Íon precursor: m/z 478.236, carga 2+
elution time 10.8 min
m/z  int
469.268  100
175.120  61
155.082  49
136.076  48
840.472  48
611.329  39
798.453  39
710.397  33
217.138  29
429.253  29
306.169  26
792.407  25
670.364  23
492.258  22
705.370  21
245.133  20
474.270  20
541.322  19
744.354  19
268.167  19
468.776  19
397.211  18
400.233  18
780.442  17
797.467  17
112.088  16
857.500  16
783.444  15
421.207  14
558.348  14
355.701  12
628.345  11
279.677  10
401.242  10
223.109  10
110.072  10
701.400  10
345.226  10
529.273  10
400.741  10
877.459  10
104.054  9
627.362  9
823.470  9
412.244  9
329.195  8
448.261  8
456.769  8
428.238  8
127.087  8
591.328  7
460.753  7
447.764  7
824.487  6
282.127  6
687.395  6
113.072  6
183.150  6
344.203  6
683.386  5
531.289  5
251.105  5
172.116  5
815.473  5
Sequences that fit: {"YSNVYGPR": "99%"}
Modifications: none
Elemental formula: C43H62N12O13
Monoisotopic mass: 954.4559 Da
Share of listed intensity explained: 20%
Bond coverage: 6 of 7
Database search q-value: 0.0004
From protein: NAD dependent epimerase/dehydratase family (DEACI_2861, A0A8S0W423)
Residues: 171-178
Protein's organism: Acididesulfobacillus acetoxydans
Measured neutral mass: 954.457 Da
Fragment matches:
immonium R-17 112.09
immonium Y 136.08
y1 175.12
a2 223.11
b2 251.11
y3 329.20
y4 492.26
y5 591.33
y6 705.37
y7 792.41
Looks chimeric with: MLVHEGLR (2+), giving b2 245.13, b3 344.20, y3 345.23, y4 474.27, y5 611.33, y6 710.40

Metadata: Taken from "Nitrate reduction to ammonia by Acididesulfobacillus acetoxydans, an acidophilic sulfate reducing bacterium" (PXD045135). The material is from Acididesulfobacillus acetoxydans. Proteins were cut into peptides with trypsin. Spectra from Orbitrap Exploris 480, fragmentation method HCD.